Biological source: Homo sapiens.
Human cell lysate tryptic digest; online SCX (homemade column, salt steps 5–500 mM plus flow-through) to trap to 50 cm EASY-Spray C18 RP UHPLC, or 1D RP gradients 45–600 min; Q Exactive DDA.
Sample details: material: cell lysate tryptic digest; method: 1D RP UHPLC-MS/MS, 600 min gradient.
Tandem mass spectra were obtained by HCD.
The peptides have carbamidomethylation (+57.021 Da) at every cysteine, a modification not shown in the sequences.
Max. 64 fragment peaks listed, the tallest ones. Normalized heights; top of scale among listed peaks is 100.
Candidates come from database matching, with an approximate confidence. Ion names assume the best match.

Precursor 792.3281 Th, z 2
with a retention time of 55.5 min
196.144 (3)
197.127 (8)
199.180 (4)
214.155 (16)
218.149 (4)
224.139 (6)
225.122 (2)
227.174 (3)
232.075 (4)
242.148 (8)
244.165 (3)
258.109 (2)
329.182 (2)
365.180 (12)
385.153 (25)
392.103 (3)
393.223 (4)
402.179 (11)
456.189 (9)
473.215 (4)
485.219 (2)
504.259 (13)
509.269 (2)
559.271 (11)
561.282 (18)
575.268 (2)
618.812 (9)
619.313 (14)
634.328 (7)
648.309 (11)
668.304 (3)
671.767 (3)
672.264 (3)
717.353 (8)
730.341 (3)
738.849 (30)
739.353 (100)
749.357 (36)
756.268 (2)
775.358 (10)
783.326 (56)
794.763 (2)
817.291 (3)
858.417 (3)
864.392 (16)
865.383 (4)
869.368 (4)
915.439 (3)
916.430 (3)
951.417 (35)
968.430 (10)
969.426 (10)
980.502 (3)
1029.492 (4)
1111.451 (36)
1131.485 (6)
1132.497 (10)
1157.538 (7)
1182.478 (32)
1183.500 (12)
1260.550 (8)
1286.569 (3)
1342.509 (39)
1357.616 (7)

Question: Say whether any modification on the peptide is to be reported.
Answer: No, none.

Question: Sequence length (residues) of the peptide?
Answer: It has 14 residues.

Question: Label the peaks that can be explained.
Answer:
| m/z | ion |
|---|---|
| 504.26 | y(4) |
| 561.28 | y(5) +G |
| 648.31 | y(6) +S |
| 749.36 | y(7) +T |
| 864.39 | y(8) +D |
| 951.42 | y(9) +S |
| 1111.45 | y(10) +C |
| 1182.48 | y(11) +A |
| 1342.51 | y(12) +C |
| 671.77 | y(12)++ |
| 242.15 | b(2) +QL |
| 402.18 | b(3) +C |
| 473.22 | b(4) +A |
| 224.14 | b(2)-H2O |
| 225.12 | b(2)-NH3 |
| 385.15 | b(3)-NH3 |
| 456.19 | b(4)-NH3 |
| 817.29 | b(7)-H2O |
| 214.16 | a(2) |
| 783.33 | p-H2O++ |
| 232.08 | int(CA) |
| 392.10 | int(CAC) |
| 672.26 | y(12)++ iso1 |

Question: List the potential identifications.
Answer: QLCACSDTSGPTMR
Certainty: 99%

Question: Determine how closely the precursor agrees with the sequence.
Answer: Calculation gives m/z 792.3342, hence an error of -7.7 ppm.

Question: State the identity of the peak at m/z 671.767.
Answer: It is y(12)++ at m/z 671.767: the last 12 residues (CACSDTSGPTMR), charge 2+.

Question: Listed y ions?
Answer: y4, y5, y6, y7, y8, y9, y10, y11 and y12.

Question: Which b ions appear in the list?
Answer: b2, b3 and b4.